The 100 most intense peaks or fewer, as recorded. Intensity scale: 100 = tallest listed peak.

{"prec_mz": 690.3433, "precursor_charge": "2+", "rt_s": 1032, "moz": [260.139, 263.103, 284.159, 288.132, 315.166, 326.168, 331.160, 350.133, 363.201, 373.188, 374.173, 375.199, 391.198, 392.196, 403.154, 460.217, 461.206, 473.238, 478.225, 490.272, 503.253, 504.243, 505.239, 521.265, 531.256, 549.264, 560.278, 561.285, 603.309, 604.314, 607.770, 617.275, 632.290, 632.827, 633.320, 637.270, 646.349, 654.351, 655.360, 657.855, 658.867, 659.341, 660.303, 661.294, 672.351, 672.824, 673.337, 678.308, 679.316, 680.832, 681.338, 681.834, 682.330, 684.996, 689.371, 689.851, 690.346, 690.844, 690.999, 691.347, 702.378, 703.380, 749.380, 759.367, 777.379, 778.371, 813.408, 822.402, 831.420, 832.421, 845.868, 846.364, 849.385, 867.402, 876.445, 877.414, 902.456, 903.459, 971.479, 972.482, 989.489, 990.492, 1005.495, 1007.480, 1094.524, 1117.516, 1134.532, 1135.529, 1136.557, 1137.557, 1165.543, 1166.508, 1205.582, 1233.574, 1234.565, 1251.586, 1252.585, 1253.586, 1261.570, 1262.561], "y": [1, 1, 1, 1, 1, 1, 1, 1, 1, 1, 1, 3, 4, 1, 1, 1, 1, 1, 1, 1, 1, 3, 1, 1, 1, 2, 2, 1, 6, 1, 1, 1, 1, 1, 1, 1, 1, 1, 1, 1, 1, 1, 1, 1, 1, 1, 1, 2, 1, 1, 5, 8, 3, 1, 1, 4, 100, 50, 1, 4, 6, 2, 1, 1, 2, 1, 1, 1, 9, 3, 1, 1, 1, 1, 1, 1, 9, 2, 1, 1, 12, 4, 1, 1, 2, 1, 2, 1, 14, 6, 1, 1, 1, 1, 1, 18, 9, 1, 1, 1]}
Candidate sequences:
  KDFSAEVVEEAR	99%
Formula: C59H94N16O22
Calculated mass: 1378.6729 Da
Organism: Myxococcus xanthus
Precursor neutral mass: 1378.672 Da
Order not shown by the fragments: none
Assignments:
* 690.35 = prec^2
* 690.84 = prec^2 13C
* 1251.59 = y11
* 1136.56 = y10
* 989.49 = y9
* 1252.59 = y11 13C
* 902.46 = y8
* 831.42 = y7
* 681.83 = prec-NH3^2
* 603.31 = y5
* 702.38 = y6
* 1137.56 = y10 13C
* 681.34 = prec-H2O^2
* 990.49 = y9 13C
* 691.35 = prec^2 13C2
* 391.20 = b3
* 504.24 = y4
* 832.42 = y7 13C
* 682.33 = prec-NH3^2 13C
* 375.20 = y3
* 903.46 = y8 13C
* 777.38 = b7
* 549.26 = b5
* 678.31 = b6
* 1134.53 = b10
* 703.38 = y6 13C
* 876.45 = b8
* 604.31 = y5 13C
* 373.19 = b3-H2O
* 460.22 = b4-H2O
* 478.23 = b4
* 1135.53 = b10 13C
* 1005.50 = b9
* 531.26 = b5-H2O
* 679.32 = b6 13C
* 971.48 = y9-H2O
* 660.30 = b6-H2O
* 374.17 = b3-NH3
* 1234.57 = y11-NH3
* 1233.57 = y11-H2O
* 759.37 = b7-H2O
* 363.20 = a3
* 972.48 = y9-H2O 13C
* 263.10 = int DF
* 813.41 = y7-H2O
* 749.38 = a7
* 350.13 = int DFS
* 1117.52 = b10-NH3
* 503.25 = b9^2
* 1253.59 = y11 13C2
* 461.21 = b4-NH3
* 1205.58 = b11

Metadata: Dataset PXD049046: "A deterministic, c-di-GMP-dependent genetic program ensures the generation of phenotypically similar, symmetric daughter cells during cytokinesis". The origin of the sample is Myxococcus xanthus. Experimental condition: material: cells; treatment: biotin 100 µM and cephalexin 35 µg/ml; time: 4 h; medium: 1% CTT liquid medium; extract: streptavidin enrichment of biotinylated proteins, on-bead tryptic digest. Peptides were produced with trypsin as the protease. Tandem mass spectra were obtained on Orbitrap Exploris 480 by means of HCD fragmentation.